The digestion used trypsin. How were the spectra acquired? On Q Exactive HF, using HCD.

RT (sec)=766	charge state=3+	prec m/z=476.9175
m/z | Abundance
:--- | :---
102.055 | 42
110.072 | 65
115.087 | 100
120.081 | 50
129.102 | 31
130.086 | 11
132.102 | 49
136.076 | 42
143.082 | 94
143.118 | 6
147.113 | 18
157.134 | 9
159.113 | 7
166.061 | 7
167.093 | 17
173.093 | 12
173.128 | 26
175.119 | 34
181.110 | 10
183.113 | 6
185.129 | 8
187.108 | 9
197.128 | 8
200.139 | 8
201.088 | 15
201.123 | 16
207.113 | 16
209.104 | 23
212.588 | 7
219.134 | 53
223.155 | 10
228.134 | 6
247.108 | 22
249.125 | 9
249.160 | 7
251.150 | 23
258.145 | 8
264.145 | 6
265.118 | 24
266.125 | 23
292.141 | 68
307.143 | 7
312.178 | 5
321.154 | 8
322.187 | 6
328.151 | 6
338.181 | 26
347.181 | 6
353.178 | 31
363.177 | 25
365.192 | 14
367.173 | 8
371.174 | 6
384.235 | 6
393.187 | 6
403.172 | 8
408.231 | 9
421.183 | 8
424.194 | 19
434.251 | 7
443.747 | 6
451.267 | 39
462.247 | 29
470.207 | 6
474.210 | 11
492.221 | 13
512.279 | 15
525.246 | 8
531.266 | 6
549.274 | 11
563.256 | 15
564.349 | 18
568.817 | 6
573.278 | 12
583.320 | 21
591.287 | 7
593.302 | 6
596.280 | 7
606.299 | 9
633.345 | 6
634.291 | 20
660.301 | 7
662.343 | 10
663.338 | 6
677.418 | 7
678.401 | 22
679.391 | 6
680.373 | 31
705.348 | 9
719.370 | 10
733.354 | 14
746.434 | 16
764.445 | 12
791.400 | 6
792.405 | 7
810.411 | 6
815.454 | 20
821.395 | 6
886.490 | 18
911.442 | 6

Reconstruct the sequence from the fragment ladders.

The precursor at m/z 476.9175 with charge 3+ has a neutral mass of 1427.731 Da.

The y ladder begins at 19.018 (water plus a proton) and is read from the C-terminus:
y1 175.119: +156.101 = R
y2 338.181: +163.062 = Y
y3 451.267: +113.086 = L/I
y4 564.349: +113.082 = L/I
y5 678.401: +114.052 = N
y6 815.454: +137.053 = H
y7 886.490: +71.036 = A
Step from the last y ion to MH+: 542.25 = an open gap

These steps get as far as {542.25}AHNLLYR, leaving the gaps open. L stands for leucine or isoleucine, which have the same mass.

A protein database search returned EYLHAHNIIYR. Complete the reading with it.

542.25 Da is EYLH, whose residues add up to 542.249.
Its calculated mass is 1427.731 Da, and the precursor gives 1427.731.

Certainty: confident, 99%
Interpreted peaks: [(175.119, "y1 +R"), (338.181, "y2 +Y"), (451.267, "y3 +I"), (564.349, "y4 +I"), (678.401, "y5 +N"), (815.454, "y6 +H"), (408.231, "y6²⁺"), (886.490, "y7 +A"), (443.747, "y7²⁺"), (512.279, "y8²⁺ +H"), (568.817, "y9²⁺ +L"), (321.154, "y2-NH3"), (525.246, "b4-H2O"), (596.280, "b5-H2O"), (367.173, "b6-H2O²⁺"), (424.194, "b7-H2O²⁺"), (102.055, "a1"), (265.118, "a2"), (322.187, "LHA internal"), (365.192, "HNI internal"), (110.072, "immonium H"), (136.076, "immonium Y")]